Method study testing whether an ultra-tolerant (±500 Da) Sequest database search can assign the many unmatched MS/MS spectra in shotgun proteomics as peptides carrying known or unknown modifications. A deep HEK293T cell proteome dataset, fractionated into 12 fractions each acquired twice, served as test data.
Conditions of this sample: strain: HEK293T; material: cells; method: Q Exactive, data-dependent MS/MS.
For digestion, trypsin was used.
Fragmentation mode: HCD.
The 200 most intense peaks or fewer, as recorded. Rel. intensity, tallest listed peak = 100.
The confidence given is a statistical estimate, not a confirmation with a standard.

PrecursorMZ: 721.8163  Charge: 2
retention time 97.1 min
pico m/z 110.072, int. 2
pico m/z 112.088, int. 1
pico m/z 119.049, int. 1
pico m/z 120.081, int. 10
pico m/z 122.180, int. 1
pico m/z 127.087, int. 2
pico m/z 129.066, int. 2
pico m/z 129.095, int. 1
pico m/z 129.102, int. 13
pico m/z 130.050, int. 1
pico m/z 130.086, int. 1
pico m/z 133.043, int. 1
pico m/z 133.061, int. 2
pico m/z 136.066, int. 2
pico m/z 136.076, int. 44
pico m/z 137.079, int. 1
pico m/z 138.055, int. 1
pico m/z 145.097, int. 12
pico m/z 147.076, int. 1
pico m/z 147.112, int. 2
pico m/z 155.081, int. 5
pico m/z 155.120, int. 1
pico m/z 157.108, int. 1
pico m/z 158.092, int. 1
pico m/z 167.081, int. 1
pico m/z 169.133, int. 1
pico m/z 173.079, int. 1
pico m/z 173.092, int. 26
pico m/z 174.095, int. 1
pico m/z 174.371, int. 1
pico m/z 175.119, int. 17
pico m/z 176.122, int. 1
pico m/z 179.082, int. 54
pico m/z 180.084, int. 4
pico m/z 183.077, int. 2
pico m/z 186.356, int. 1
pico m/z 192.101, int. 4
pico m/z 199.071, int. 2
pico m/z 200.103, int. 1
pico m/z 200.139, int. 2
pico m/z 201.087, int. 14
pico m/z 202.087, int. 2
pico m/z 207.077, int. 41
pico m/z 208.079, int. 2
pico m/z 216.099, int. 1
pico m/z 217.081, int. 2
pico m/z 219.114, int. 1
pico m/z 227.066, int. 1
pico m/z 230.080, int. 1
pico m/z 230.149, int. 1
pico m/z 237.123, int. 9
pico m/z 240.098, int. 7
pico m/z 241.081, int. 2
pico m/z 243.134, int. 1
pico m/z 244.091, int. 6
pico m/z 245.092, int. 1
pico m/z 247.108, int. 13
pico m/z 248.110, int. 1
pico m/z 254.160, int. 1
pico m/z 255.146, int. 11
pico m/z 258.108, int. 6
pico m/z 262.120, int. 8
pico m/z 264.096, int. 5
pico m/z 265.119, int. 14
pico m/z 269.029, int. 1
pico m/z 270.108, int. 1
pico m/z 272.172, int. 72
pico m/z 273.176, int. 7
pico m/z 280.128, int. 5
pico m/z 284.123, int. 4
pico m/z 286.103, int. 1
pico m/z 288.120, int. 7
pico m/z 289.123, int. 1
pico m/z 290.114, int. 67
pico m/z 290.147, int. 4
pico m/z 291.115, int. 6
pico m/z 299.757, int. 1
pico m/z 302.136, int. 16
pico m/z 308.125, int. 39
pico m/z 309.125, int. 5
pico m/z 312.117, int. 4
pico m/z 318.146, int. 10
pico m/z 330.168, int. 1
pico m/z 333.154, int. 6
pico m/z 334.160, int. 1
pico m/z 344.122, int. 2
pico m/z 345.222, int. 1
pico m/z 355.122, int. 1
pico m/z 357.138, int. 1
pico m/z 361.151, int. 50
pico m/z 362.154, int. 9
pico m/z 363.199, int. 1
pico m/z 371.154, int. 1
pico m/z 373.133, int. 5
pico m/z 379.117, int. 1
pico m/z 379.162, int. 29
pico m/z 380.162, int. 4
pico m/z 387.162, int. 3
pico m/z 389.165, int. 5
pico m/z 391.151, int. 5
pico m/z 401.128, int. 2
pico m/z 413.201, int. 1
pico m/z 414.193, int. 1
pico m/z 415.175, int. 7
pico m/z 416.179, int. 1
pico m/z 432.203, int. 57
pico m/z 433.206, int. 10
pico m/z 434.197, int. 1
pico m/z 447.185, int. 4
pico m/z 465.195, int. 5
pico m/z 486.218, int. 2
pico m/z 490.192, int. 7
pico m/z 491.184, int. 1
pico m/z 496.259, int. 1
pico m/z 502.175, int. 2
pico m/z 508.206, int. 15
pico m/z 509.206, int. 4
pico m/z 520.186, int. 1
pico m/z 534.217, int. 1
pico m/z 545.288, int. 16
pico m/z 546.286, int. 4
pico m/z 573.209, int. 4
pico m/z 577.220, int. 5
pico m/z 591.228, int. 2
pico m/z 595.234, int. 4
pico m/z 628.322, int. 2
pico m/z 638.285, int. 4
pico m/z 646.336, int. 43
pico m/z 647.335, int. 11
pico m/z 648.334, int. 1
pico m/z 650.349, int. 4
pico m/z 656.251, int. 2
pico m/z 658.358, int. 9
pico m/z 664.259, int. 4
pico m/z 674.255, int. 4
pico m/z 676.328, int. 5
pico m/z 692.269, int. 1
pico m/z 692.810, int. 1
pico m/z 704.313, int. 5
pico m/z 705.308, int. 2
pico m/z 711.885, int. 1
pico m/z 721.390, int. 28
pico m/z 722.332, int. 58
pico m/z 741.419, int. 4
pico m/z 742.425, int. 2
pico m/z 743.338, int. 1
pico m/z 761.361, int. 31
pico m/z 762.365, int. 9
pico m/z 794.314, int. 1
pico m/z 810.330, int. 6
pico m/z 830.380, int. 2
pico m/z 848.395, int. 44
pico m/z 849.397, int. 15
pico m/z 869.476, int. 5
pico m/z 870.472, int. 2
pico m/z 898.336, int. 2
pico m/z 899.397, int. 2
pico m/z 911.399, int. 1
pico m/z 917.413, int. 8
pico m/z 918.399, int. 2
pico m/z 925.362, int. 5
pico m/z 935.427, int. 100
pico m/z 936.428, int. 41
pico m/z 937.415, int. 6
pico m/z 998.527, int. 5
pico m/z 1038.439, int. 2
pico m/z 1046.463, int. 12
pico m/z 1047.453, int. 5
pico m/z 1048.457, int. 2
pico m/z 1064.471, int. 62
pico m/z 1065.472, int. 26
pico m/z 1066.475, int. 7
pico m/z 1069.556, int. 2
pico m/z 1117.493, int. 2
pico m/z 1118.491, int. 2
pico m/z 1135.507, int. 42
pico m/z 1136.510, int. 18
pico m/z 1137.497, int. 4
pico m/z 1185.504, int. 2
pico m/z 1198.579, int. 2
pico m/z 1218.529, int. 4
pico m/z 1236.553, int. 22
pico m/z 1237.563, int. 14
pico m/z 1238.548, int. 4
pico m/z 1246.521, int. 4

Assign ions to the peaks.
112.09: imm R-NH3, 133.04: imm C(cam), 136.08: imm Y, 137.08: imm Y isotope, 145.10: int(TA-CO), 155.08: int(TA-H2O), 157.11: y1-H2O, 158.09: y1-NH3, 173.09: int(TA), 174.10: int(TA) isotope, 175.12: y1, 176.12: y1 isotope, 179.08: a1, 180.08: a1 isotope, 183.08: int(AE-H2O), 199.07: int(ES-H2O), 201.09: int(AE), 207.08: b1, 208.08: b1 isotope, 217.08: int(ES), 254.16: y2-H2O, 255.15: y2-NH3, 270.11: int(AES-H2O), 272.17: y2, 273.18: y2 isotope, 280.13: a2, 284.12: int(TAE-H2O), 288.12: int(AES), 289.12: int(AES) isotope, 290.11: b2-H2O, 291.12: b2-H2O isotope, 302.14: int(TAE), 308.13: b2, 309.13: b2 isotope, 330.17: int(DTL), 361.15: b3-H2O, 362.15: b3-H2O isotope, 379.16: b3, 380.16: b3 isotope, 389.17: int(TAES), 414.19: y3-H2O, 415.18: y3-NH3, 416.18: y3-NH3 isotope, 432.20: y3, 433.21: y3 isotope, 490.19: b4-H2O, 508.21: b4, 509.21: b4 isotope, 545.29: y4, 595.23: b5, 628.32: y5-H2O, 646.34: y5, 647.34: y5 isotope, 648.33: y5 2nd isotope, 664.26: b6-H2O, 761.36: y6, 762.37: y6 isotope, 830.38: y7-H2O, 848.40: y7, 849.40: y7 isotope, 898.34: b8, 917.41: y8-H2O, 918.40: y8-NH3, 935.43: y8, 936.43: y8 isotope, 1046.46: y9-H2O, 1047.45: y9-NH3, 1048.46: y9-NH3 isotope, 1064.47: y9, 1065.47: y9 isotope, 1066.48: y9 2nd isotope, 1117.49: y10-H2O, 1118.49: y10-H2O isotope, 1135.51: y10, 1136.51: y10 isotope, 1236.55: y11, 1237.56: y11 isotope

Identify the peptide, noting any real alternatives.
[+43.0058]-YTAESSDTLC[+57.0215]PR - 0.99

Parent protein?
Isoleucine--tRNA ligase, mitochondrial (IARS2, Q9NSE4), residues 993 to 1004.

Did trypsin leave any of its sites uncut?
Missed cleavages: none.

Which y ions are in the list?
y1, y2, y3, y4, y5, y6, y7, y8, y9, y10 and y11.

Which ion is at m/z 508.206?
m/z 508.206 represents b4, namely the first 4 residues (YTAE), charge 1+.